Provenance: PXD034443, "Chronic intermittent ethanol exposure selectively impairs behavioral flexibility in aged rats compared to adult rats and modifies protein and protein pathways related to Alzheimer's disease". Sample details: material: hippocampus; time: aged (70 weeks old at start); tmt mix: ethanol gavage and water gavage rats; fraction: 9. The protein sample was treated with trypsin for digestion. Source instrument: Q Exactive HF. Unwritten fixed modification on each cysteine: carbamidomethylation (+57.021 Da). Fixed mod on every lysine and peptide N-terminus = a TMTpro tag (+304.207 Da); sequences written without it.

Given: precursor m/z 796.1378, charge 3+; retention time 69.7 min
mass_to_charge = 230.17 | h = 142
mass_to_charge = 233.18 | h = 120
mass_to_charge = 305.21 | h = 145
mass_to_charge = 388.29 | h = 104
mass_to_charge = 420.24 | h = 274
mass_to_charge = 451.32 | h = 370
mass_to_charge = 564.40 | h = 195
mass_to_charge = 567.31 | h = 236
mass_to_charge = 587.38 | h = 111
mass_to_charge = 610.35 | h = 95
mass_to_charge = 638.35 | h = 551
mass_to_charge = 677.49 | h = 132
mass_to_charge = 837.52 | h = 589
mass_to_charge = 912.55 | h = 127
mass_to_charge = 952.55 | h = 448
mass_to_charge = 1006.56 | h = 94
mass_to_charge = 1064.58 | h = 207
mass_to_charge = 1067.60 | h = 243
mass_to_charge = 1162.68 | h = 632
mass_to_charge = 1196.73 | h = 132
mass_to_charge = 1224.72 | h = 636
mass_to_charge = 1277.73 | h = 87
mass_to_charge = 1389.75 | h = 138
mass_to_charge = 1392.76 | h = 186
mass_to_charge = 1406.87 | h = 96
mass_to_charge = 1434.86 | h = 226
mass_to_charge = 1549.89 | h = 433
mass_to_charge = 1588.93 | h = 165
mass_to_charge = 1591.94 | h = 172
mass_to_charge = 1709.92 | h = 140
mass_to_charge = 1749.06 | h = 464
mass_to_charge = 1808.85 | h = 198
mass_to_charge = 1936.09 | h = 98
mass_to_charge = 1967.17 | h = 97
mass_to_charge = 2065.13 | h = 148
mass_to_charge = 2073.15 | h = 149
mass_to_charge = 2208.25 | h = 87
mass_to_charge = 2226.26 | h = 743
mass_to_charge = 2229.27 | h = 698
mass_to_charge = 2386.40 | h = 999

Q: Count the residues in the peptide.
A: Number of residues: 13.

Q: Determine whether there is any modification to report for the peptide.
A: Yes, the following: deamidation on N9.

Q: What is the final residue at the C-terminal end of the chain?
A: K (lysine).

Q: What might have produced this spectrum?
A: DFAPGKPLN(deam)CIIK, very strong

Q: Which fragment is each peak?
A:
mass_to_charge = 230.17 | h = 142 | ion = ?
mass_to_charge = 233.18 | h = 120 | ion = ?
mass_to_charge = 305.21 | h = 145 | ion = cleaved tag
mass_to_charge = 388.29 | h = 104 | ion = ?
mass_to_charge = 420.24 | h = 274 | ion = b1
mass_to_charge = 451.32 | h = 370 | ion = y1
mass_to_charge = 564.40 | h = 195 | ion = y2
mass_to_charge = 567.31 | h = 236 | ion = b2
mass_to_charge = 587.38 | h = 111 | ion = int PGK
mass_to_charge = 610.35 | h = 95 | ion = a3
mass_to_charge = 638.35 | h = 551 | ion = b3
mass_to_charge = 677.49 | h = 132 | ion = y3
mass_to_charge = 837.52 | h = 589 | ion = y4
mass_to_charge = 912.55 | h = 127 | ion = int PGKPLN(deam)
mass_to_charge = 952.55 | h = 448 | ion = y5
mass_to_charge = 1006.56 | h = 94 | ion = ?
mass_to_charge = 1064.58 | h = 207 | ion = ?
mass_to_charge = 1067.60 | h = 243 | ion = ?
mass_to_charge = 1162.68 | h = 632 | ion = y7
mass_to_charge = 1196.73 | h = 132 | ion = a6
mass_to_charge = 1224.72 | h = 636 | ion = b6
mass_to_charge = 1277.73 | h = 87 | ion = ?
mass_to_charge = 1389.75 | h = 138 | ion = ?
mass_to_charge = 1392.76 | h = 186 | ion = ?
mass_to_charge = 1406.87 | h = 96 | ion = a8
mass_to_charge = 1434.86 | h = 226 | ion = b8
mass_to_charge = 1549.89 | h = 433 | ion = b9
mass_to_charge = 1588.93 | h = 165 | ion = ?
mass_to_charge = 1591.94 | h = 172 | ion = ?
mass_to_charge = 1709.92 | h = 140 | ion = b10
mass_to_charge = 1749.06 | h = 464 | ion = y10
mass_to_charge = 1808.85 | h = 198 | ion = ?
mass_to_charge = 1936.09 | h = 98 | ion = b12
mass_to_charge = 1967.17 | h = 97 | ion = y12
mass_to_charge = 2065.13 | h = 148 | ion = ?
mass_to_charge = 2073.15 | h = 149 | ion = ?
mass_to_charge = 2208.25 | h = 87 | ion = ?
mass_to_charge = 2226.26 | h = 743 | ion = ?
mass_to_charge = 2229.27 | h = 698 | ion = ?
mass_to_charge = 2386.40 | h = 999 | ion = precursor